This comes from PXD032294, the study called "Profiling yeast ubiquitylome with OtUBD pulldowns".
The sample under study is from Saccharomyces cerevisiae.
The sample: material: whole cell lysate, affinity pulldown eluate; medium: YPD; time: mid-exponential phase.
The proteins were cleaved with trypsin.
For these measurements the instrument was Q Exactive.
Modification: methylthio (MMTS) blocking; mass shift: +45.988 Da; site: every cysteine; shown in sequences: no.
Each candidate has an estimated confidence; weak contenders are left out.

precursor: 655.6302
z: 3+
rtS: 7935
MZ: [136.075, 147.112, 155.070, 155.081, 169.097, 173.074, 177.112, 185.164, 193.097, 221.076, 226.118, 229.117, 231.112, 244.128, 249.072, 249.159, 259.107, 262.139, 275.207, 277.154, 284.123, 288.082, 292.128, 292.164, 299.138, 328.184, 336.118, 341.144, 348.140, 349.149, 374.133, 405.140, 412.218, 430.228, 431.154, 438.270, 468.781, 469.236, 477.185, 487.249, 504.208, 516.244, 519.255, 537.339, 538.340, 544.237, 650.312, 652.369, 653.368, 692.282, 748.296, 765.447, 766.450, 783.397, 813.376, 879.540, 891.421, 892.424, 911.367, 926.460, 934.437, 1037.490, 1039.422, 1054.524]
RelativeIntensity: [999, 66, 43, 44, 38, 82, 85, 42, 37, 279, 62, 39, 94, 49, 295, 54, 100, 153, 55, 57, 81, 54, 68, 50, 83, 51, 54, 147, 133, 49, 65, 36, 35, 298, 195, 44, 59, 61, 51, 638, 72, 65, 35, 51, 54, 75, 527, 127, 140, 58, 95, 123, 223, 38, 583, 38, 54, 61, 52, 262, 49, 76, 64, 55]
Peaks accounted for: [(147.112, "y1 +K"), (262.139, "y2 +D"), (430.228, "y4 +PA"), (487.249, "y5 +G"), (244.128, "y5 2+"), (650.312, "y6 +Y"), (813.376, "y7 +Y"), (926.460, "y8 +I"), (1054.524, "y9 +Q"), (249.072, "b2 +VC"), (348.140, "b3 +V"), (748.296, "b7"), (911.367, "b8 +Y"), (1039.422, "b9 +Q"), (412.218, "y4-H2O"), (469.236, "y5-H2O"), (1037.490, "y9-NH3"), (221.076, "a2"), (155.081, "GP internal"), (169.097, "PA internal"), (226.118, "GPA internal"), (229.117, "LD internal"), (249.159, "IY-CO internal"), (277.154, "IY internal"), (284.123, "PAD internal"), (288.082, "DDG internal"), (292.128, "YQ internal"), (328.184, "VLD internal"), (336.118, "DGY internal"), (341.144, "GPAD internal"), (349.149, "GYQ internal"), (477.185, "CVLD internal"), (136.075, "imm. Y")]
Sequences that fit:
- VCVLDDGYQIYYGPADK (almost certain)
Chemical formula: C88H129N19O28S2
Bonds covered: 11 of 16
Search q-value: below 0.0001
Protein: Pleiotropic ABC efflux transporter of multiple drugs (PDR5, P33302)
Neutral mass: 1963.869 Da